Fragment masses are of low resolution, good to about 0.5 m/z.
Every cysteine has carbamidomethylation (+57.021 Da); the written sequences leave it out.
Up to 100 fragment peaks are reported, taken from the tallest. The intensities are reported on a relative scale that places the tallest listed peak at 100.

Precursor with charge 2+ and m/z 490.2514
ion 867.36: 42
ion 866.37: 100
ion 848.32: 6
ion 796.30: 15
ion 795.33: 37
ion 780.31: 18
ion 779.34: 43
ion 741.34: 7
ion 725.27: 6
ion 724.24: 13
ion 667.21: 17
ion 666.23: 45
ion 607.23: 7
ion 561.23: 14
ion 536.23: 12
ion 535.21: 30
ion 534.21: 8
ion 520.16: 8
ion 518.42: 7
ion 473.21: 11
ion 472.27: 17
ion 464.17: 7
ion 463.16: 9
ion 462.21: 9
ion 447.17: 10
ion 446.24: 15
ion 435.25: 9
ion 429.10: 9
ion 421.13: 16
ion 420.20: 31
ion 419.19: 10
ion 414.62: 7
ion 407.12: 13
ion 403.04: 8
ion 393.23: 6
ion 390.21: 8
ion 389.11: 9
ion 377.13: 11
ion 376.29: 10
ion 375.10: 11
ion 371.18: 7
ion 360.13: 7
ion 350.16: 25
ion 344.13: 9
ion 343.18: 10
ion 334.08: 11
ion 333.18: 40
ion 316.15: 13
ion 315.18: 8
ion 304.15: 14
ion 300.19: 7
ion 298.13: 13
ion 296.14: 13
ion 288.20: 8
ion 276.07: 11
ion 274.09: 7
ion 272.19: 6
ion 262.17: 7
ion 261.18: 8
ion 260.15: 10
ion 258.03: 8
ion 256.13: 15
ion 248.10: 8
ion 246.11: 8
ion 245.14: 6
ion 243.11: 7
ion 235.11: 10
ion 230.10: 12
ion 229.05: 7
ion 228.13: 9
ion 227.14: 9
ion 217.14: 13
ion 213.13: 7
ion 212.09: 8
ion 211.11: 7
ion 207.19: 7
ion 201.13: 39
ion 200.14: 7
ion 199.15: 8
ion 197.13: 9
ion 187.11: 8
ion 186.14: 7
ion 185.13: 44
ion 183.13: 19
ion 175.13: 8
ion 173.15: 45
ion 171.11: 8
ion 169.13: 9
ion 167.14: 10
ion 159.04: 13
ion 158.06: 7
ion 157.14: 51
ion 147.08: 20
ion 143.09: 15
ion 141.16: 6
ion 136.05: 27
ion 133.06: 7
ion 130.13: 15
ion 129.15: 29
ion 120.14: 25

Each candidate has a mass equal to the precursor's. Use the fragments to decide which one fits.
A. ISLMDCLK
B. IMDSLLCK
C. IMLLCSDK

Candidate A. Looking at matched b and y ions, we get 10 for A, 6 for B and 4 for C.

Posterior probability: 0.99
Fragment matches:
y1 147.08
a2 173.15
b2-H2O 183.13
b2 201.13
y2-NH3 243.11
y2 260.15
b3-H2O 296.14
y3 420.20
y4 535.21
y4 13C 536.23
y5 666.23
y5 13C 667.21
y6 779.34
y6 13C 780.31
y7-H2O 848.32
y7 866.37
y7 13C 867.36